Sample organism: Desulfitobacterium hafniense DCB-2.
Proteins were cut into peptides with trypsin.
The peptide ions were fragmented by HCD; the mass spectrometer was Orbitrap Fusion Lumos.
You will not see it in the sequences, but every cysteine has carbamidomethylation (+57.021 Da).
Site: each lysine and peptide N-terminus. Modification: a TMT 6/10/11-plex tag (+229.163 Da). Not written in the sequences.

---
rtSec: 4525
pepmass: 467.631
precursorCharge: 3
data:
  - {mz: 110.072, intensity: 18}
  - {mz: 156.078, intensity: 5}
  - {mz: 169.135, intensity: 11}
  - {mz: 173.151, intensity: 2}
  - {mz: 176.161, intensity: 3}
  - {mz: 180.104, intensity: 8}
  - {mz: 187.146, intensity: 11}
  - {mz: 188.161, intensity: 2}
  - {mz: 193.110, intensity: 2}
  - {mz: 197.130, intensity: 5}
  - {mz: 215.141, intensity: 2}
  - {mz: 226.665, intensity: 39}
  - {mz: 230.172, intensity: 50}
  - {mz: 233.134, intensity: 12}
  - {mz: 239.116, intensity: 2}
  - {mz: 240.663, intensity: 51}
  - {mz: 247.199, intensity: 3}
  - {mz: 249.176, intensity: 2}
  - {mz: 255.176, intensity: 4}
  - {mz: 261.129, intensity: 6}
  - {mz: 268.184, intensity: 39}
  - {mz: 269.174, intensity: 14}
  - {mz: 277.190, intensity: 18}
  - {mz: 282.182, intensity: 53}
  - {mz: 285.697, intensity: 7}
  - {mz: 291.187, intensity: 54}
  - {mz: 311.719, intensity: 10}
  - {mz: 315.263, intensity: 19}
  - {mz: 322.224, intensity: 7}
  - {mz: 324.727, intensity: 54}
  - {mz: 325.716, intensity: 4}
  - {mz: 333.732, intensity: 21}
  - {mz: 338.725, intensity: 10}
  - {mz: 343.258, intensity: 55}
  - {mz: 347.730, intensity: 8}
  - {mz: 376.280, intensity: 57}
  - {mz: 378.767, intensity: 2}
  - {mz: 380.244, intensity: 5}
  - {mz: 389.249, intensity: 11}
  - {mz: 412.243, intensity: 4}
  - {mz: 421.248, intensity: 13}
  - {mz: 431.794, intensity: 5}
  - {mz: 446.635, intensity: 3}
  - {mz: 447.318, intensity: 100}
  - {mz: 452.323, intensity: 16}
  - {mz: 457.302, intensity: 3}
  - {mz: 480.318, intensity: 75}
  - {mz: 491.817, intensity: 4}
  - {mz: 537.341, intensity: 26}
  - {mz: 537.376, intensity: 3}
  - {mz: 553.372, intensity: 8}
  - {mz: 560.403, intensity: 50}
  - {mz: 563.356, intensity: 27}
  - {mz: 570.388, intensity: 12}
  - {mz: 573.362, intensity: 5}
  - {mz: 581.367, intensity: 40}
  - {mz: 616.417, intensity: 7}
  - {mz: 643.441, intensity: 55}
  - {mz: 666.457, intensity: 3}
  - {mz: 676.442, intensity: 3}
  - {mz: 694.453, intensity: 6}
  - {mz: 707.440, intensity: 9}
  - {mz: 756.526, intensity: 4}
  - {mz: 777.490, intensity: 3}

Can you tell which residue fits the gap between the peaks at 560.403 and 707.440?
A gap of 147.037 fits methionine (M) with oxidation, residue mass 147.035.

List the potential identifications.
{"LHTIM(+15.99)LAK": "very strong"}

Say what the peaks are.
immonium H	110.072
int(TI-28)	187.146
int(TI-18)	197.130
int(TI)	215.141
whole tag	230.172
int(IM(+15.99)-28)	233.134
int(HT)	239.116
b2^2+	240.663
int(IM(+15.99))	261.129
b3-18^2+	282.182
b3^2+	291.187
a1	315.263
b4-18^2+	338.725
b1	343.258
b4^2+	347.730
y1	376.280
b5-18^2+	412.243
b5^2+	421.248
y2	447.318
a2	452.323
b2	480.318
a3	553.372
y3	560.403
b3-18	563.356
b3	581.367
y4-64	643.441
a4	666.457
b4-18	676.442
b4	694.453
y4	707.440
y5-64	756.526
b5-64	777.490

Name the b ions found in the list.
b1, b2, b3, b4 and b5.